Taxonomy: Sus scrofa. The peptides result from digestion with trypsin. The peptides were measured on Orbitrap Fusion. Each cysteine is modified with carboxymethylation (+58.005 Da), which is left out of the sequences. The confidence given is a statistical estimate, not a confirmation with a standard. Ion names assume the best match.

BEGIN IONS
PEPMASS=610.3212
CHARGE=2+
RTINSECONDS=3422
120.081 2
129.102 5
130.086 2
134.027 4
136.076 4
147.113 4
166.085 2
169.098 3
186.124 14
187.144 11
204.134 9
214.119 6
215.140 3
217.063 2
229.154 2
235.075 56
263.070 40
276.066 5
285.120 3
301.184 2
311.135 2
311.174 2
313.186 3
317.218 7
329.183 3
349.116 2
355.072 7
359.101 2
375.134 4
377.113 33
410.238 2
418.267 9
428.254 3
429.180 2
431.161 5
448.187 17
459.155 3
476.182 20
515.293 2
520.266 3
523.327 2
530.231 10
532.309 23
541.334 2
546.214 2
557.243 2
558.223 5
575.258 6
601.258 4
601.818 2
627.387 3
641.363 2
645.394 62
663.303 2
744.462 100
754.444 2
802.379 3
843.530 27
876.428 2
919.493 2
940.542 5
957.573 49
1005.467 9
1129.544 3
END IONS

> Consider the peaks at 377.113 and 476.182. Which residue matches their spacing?
They sit 99.069 apart, and that matches valine (V) (residue mass 99.068).

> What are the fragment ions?
147.113	y1 +K
204.134	y2 +G
317.218	y3 +L
418.267	y4 +T
532.309	y5 +N
645.394	y6 +I
744.462	y7 +V
843.530	y8 +V
957.573	y9 +N
263.070	b2 +TC
377.113	b3 +N
476.182	b4 +V
802.379	b7 +VIN
129.102	y1-H2O
130.086	y1-NH3
186.124	y2-H2O
627.387	y6-H2O
940.542	y9-NH3
359.101	b3-H2O
459.155	b4-NH3
557.243	b5-H2O
558.223	b5-NH3
235.075	a2
349.116	a3
448.187	a4
187.144	internal-TL-CO
214.119	internal-NV
215.140	internal-TL
276.066	internal-CN
311.174	internal-INT-H2O
313.186	internal-NVV
329.183	internal-INT
375.134	internal-CNV
428.254	internal-VINT

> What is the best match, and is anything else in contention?
#1 TCNVVINTLGK	99%

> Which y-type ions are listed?
y1, y2, y3, y4, y5, y6, y7, y8 and y9.